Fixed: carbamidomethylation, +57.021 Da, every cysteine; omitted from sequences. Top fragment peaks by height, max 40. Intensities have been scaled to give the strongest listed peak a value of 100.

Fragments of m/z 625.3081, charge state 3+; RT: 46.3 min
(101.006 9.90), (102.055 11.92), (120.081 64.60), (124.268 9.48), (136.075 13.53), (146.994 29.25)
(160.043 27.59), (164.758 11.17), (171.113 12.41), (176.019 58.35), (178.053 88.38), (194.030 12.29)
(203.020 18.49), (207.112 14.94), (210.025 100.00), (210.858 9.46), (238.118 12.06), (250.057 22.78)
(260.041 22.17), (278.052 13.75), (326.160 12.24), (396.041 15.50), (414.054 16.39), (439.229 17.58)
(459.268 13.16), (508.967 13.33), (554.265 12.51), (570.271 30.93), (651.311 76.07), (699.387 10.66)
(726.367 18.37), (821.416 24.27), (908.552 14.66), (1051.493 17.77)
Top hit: CPAVAAVGPTEGLPDYTR [very likely, 90%]
Modifications: only the fixed ones; Elemental formula: C81H128N22O27S; Calculated monoisotopic mass: 1872.9040 Da; Precursor error: -0.8 ppm; Matched intensity: 27%; Neutral mass: 1872.902 Da; Stretches of unproven order: C1-A6, V7-G8, T10-E11, G12-L13, Y16-R18
Assigned peaks: 439.229 = y3+ | 554.265 = y4+ | 651.311 = y5+ | 326.160 = y5++ | 821.416 = y7+ | 1051.493 = y9+ | 570.271 = b6+ | 726.367 = b8+ | 102.055 = imm E | 136.075 = imm Y

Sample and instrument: Digestion was done with trypsin. Spectra from Q Exactive, fragmentation method HCD.